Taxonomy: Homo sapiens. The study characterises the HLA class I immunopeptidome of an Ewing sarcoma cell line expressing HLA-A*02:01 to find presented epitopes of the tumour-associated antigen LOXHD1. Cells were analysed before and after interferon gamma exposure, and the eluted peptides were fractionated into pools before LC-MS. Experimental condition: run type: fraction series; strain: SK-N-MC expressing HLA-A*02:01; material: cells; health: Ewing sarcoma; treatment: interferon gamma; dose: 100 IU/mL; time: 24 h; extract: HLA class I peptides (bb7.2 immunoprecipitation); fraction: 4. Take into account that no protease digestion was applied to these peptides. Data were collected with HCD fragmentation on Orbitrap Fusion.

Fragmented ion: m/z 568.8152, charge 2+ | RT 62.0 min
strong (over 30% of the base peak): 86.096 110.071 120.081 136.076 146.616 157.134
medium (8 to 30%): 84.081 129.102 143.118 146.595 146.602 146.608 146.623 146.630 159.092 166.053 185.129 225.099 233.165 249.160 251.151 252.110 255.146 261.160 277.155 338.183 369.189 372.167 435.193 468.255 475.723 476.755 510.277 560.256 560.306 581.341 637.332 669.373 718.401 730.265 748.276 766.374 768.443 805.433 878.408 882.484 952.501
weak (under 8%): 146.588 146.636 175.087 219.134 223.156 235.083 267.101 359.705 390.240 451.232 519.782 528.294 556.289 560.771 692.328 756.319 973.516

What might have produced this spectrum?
{"ALFSHLVNHV": "99%"}

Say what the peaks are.
m/z 110.07: H immonium
m/z 86.10: L/I immonium
m/z 120.08: F immonium
m/z 157.13: a2+
m/z 185.13: b2+
m/z 255.15: y2+
m/z 476.76: y8++
m/z 560.31: precursor-NH3++
m/z 225.10: SH internal
m/z 369.19: y3+
m/z 718.40: y6+
m/z 805.43: y7+
m/z 952.50: y8+
m/z 468.26: y4+
m/z 581.34: y5+
m/z 510.28: b9++
m/z 882.48: b8+
m/z 338.18: SHL internal
m/z 669.37: b6+
m/z 252.11: NH internal
m/z 372.17: FSH internal
m/z 251.15: HL internal
m/z 768.44: b7+
m/z 528.29: a5+
m/z 359.71: y6++
m/z 556.29: b5+
m/z 223.16: HL-CO internal
m/z 451.23: y4-NH3+
Probable co-eluting peptide: FLWKEPATM[Oxidation]/2 at m/z 569.78, with y1+ 166.05, b2+ 261.16, y2+ 267.10, y4+ 435.19, y6+ 692.33, y7+ 878.41, b8+ 973.52